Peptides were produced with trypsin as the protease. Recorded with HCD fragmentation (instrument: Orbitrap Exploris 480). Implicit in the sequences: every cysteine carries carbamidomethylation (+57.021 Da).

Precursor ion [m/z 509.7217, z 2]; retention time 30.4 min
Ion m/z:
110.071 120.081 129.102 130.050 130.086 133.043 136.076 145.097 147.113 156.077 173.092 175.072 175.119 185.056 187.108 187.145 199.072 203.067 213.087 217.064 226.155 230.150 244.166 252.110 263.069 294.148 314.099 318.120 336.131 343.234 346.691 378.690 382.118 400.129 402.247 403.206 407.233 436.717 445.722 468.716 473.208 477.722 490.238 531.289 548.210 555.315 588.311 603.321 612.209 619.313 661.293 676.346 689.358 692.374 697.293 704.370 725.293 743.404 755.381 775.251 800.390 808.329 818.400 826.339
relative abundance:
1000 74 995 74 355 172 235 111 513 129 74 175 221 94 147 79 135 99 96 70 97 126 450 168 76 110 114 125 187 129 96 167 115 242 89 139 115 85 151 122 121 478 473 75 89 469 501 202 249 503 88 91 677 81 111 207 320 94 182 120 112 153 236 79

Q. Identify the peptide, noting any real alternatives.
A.
1. M(ox)DHPDLM(ox)K (99%)

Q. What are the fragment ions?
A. 110.07 Imm-H | 129.10 y1-H2O | 130.09 y1-NH3 | 147.11 y1 | 199.07 b2-CH4SO | 230.15 y2-CH4SO | 263.07 b2 | 294.15 y2 | 336.13 b3-CH4SO | 343.23 y3-CH4SO | 346.69 y6-CH4SO++ | 378.69 y6++ | 382.12 b3-H2O | 400.13 b3 | 407.23 y3 | 473.21 int. PDLM(ox) | 477.72 parent-CH4SO++ | 548.21 b5-CH4SO | 555.32 y5-CH4SO | 612.21 b5 | 619.31 y5 | 661.29 b6-CH4SO | 692.37 y6-CH4SO | 725.29 b6 | 808.33 b7-CH4SO